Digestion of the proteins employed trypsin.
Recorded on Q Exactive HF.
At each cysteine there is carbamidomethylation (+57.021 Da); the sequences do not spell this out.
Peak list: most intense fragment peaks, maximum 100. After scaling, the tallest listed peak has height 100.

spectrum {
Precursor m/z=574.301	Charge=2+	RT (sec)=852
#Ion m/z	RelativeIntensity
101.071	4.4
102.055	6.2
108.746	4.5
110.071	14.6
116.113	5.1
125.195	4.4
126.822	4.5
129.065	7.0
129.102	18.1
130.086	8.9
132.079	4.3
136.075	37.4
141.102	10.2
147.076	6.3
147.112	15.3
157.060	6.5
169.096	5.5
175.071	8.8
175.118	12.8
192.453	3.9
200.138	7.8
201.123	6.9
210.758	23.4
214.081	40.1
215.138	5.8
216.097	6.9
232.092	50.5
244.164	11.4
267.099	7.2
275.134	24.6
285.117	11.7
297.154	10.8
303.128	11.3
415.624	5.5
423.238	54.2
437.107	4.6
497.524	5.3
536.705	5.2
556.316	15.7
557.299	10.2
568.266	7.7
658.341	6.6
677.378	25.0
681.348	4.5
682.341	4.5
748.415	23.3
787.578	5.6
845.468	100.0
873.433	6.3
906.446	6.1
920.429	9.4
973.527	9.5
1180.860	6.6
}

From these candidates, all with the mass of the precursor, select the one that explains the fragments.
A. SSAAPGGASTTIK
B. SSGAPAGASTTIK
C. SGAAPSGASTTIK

Option B: SSGAPAGASTTIK. Matched fragment ions of the b and y series: 4 for A, 9 for B and 3 for C.

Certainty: near certain
Explained peaks: y1 = 147.112; y7 = 677.378; y8 = 748.415; y9 = 845.468; y9++ = 423.238; y11 = 973.527; b2 = 175.071; b3 = 232.092; b4 = 303.128; y1-H2O = 129.102; y1-NH3 = 130.086; b2-H2O = 157.060; b3-H2O = 214.081; b4-H2O = 285.117; a2 = 147.076; a4 = 275.134; int GA-CO = 101.071; int GA = 129.065; int AP-CO = 141.102; int AP = 169.096; int TI = 215.138; int SGA = 216.097; int GAPA = 297.154